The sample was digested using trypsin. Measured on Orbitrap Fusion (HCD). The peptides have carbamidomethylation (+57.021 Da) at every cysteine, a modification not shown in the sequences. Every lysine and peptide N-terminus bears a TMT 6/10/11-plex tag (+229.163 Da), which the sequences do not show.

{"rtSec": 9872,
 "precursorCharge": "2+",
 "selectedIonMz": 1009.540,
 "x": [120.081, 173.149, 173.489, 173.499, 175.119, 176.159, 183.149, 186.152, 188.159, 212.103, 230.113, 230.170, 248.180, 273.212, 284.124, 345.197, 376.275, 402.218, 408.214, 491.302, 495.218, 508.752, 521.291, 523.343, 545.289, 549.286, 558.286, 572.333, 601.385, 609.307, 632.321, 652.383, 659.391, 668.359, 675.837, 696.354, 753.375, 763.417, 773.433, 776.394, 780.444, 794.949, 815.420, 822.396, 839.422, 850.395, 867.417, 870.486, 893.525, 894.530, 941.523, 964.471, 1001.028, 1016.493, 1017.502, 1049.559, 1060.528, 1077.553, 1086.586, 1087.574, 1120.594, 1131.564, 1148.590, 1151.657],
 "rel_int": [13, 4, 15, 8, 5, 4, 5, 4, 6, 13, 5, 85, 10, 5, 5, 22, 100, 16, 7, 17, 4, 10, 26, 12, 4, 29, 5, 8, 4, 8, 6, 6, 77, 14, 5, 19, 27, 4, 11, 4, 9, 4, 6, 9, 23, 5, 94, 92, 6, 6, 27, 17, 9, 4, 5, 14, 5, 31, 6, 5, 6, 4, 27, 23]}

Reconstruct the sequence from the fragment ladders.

The precursor, m/z 1009.540 with charge state 2+, has neutral mass 2017.065 Da.

y ladder, starting at 19.018 for water plus a proton, read from the C-terminus:
y1 376.275: +357.257 = K(+229.16)
y2 491.302: +115.027 = D
y4 659.391: +168.089 = maybe A + P; order not shown
y5 773.433: +114.042 = N
y6 870.486: +97.053 = P
y7 941.523: +71.037 = A
y9 1151.657: +210.134 = maybe L/I + P; order not shown
Gap between the last y ion and the whole peptide (MH+): 866.42 = residues not identified by this step

b series, N-terminal end first, starting from the mass of a proton (1.007):
b1 345.197: +344.190 = D with the terminal +229.16
b2 402.218: +57.021 = G
b3 549.286: +147.068 = F
b4 696.354: +147.068 = F
b5 753.375: +57.021 = G
b6 867.417: +114.042 = N
b7 964.471: +97.054 = P
b8 1077.553: +113.082 = L/I
b9 1148.590: +71.037 = A

Partial sequence: DGFFGNPLAPN{168.089}DK. L = Leu or Ile.

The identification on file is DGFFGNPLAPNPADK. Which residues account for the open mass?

The gap of 168.089 is PA, calculated 168.090.
The peptide's calculated mass is 2017.067 Da.

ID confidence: 99%
Marked peaks: 120.081 [F immonium], 212.103 [int. NP], 230.170 [intact tag], 284.124 [int. PAD], 345.197 [b1], 376.275 [y1], 402.218 [b2], 491.302 [y2], 495.218 [int. PNPAD], 521.291 [a3], 549.286 [b3], 659.391 [y4], 668.359 [a4], 696.354 [b4], 753.375 [b5], 773.433 [y5], 839.422 [a6], 850.395 [b6-17], 867.417 [b6], 870.486 [y6], 941.523 [y7], 964.471 [b7], 1001.028 [precursor-17(2+)], 1049.559 [a8], 1060.528 [b8-17], 1077.553 [b8], 1120.594 [a9], 1131.564 [b9-17], 1148.590 [b9], 1151.657 [y9]